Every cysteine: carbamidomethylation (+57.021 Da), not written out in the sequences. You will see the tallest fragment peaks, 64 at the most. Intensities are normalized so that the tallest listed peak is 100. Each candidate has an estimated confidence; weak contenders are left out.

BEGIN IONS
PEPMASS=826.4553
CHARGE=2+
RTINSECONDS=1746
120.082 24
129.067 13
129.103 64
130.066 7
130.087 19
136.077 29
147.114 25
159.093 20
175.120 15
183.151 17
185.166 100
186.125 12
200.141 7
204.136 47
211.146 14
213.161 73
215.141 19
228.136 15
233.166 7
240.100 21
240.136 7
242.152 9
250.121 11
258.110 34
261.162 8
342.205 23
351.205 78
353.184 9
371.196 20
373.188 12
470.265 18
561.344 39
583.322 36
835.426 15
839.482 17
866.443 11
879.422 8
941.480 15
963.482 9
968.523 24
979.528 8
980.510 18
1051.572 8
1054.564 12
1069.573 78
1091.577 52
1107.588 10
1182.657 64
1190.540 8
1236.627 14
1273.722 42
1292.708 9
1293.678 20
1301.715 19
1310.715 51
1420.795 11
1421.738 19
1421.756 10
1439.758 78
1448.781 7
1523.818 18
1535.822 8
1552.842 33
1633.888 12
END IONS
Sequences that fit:
* VLEQLTEQKPIFGK with a sodium ion in place of a proton (+21.982 Da); the site is not settled | 90%
Protein match: 60S ribosomal protein L11a, putative (PF3D7_0719600, Q8IBQ6)
Residues: 36-49
Peak annotations: y1 (147.114), y2 (204.136), y3 (351.205), y5 (561.344), y8 (968.523), y9 (1069.573), y10 (1182.657), y11 (1310.715), y12 (1439.758), y13 (1552.842), b2 (213.161), b3 (342.205), b4 (470.265), b7 (835.426), b8 (963.482), b9 (1091.577), b11 (1301.715), b12 (1448.781), y1-H2O (129.103), y1-NH3 (130.087), y2-H2O (186.125), y9-H2O (1051.572), y10-NH3++ (583.322), y11-H2O (1292.708), y11-NH3 (1293.678), y12-H2O (1421.738), y13-NH3 (1535.822), a2 (185.166), a11 (1273.722), a12 (1420.795), int PI-CO (183.151), int PI (211.146), int LT (215.141), int IF-CO (233.166), int EQ-H2O (240.100), int QL (242.152), int EQ (258.110), int IF (261.162), int LEQ-H2O (353.184), int LEQ (371.196), immonium F (120.082)

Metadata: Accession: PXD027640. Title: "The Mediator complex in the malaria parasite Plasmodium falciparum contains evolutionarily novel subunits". Organism of origin: Plasmodium falciparum 3D7. Proteins were cut into peptides with trypsin. Spectra from Q Exactive.